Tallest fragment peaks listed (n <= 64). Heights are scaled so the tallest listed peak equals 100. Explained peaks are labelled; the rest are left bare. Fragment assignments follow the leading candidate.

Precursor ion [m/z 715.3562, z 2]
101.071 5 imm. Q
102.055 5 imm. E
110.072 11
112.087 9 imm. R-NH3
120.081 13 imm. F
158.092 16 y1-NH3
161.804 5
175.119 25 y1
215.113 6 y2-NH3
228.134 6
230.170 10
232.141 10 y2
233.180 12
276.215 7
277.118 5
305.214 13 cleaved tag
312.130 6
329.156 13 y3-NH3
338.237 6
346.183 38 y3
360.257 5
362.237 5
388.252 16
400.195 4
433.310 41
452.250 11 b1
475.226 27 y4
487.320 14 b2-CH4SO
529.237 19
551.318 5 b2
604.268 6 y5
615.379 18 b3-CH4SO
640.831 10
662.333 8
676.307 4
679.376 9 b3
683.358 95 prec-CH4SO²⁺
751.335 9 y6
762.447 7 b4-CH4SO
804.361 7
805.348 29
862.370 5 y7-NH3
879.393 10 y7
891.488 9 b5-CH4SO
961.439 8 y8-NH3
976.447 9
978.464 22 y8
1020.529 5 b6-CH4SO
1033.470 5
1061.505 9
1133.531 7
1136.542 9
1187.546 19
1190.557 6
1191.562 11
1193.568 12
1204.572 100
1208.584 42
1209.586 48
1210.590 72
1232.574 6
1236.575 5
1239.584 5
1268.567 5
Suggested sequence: (+304.21)-M(+15.99)VQFEENGR (confidence 0.99)
Calculated mass: 1428.6992 Da
Matched intensity: 42%
Bond coverage: 8 of 8
Species: Homo sapiens
Neutral mass: 1428.698 Da

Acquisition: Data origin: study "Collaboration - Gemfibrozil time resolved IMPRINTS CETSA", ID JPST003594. The origin of the sample is Homo sapiens. Time-resolved IMPRINTS-CETSA (thermal shift proteomics) study of PC3 prostate cancer cells treated with 1 mM gemfibrozil, to find proteins whose thermal stability changes over time after treatment. DMSO control and four treatment times (30 min, 2 h, 6 h, 12 h) in three biological replicates were TMT16-multiplexed per heating temperature and fractionated before LC-MS. The peptides come from proteins digested with trypsin. Instrument used: Q Exactive. Fragmentation used: HCD.